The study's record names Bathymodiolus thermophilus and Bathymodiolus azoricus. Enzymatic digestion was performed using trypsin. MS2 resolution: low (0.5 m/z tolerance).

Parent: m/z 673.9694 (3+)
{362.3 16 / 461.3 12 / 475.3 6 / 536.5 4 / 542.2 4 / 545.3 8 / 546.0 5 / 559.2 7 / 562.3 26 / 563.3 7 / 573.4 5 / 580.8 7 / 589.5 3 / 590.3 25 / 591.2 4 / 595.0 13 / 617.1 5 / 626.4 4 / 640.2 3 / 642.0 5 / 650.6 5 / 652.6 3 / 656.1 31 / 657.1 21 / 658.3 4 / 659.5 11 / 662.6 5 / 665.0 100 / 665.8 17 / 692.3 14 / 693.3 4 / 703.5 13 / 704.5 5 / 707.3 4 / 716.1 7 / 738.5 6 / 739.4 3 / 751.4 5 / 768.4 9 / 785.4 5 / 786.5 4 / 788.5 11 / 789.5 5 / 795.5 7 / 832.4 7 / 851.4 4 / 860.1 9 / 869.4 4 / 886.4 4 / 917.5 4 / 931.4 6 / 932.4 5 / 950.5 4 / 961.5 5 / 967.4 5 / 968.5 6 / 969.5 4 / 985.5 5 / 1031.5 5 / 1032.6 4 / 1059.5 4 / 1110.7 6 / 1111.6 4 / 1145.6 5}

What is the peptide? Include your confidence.
STIENM[Oxidation]PAAQEEIDDANR 99%

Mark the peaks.
475.3 is y4, 590.3 is y5 +D, 703.5 is y6 +I, 832.4 is y7 +E, 961.5 is y8 +E, 580.8 is y10^2+ +AQ, 665.0 is y12^2+ +PA, 738.5 is y13^2+ +M[Oxidation], 795.5 is y14^2+ +N, 860.1 is y15^2+ +E, 692.3 is b6, 931.4 is b9 +PAA, 1059.5 is b10 +Q, 595.0 is b11^2+ +E, 659.5 is b12^2+ +E, 656.1 is y12-18^2+, 545.3 is b5 or y9^2+, 591.2 is y5 isotope, 693.3 is b6 isotope, 704.5 is y6 isotope, 932.4 is b9 isotope